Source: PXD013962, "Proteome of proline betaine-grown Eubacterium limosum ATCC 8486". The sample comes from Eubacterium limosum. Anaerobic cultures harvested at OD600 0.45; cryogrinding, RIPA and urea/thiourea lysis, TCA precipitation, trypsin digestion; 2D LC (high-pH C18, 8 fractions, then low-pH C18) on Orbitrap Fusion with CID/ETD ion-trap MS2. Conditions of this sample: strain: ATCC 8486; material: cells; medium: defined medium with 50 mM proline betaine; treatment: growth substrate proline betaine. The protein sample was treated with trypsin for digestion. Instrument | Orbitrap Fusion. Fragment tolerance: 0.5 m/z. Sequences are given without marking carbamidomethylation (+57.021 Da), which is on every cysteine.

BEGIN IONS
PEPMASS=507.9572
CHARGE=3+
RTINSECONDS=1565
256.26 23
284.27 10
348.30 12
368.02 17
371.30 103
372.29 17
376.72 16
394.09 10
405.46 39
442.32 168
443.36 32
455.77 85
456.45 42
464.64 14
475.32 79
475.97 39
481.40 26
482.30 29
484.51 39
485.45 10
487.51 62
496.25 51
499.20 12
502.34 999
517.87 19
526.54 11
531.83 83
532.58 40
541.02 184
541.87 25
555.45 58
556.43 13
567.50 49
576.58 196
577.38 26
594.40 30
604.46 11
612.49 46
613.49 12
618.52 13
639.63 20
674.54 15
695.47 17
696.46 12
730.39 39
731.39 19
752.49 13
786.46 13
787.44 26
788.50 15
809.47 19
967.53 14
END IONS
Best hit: HMVIITGGTGLAPVR - very high
Calculated monoisotopic mass: 1520.8497 Da
Precursor mass error: +0.0 ppm
Residues whose order the peaks leave open: H1-I4, I5-T9, P13-R15
Peaks accounted for: 256.26 y(2)-H2O | 371.30 y(3) | 372.29 y(3) 13C | 442.32 y(4) | 443.36 y(4) 13C | 455.77 b(9)^2+ | 475.32 b(10)-H2O^2+ | 481.40 b(4) | 484.51 b(10)^2+ | 502.34 precursor-H2O^3+ | 531.83 b(11)-H2O^2+ | 541.02 b(11)^2+ | 555.45 y(5) | 556.43 y(5) 13C | 567.50 b(12)-H2O^2+ | 576.58 b(12)^2+ | 612.49 y(6) | 613.49 y(6) 13C | 967.53 b(10)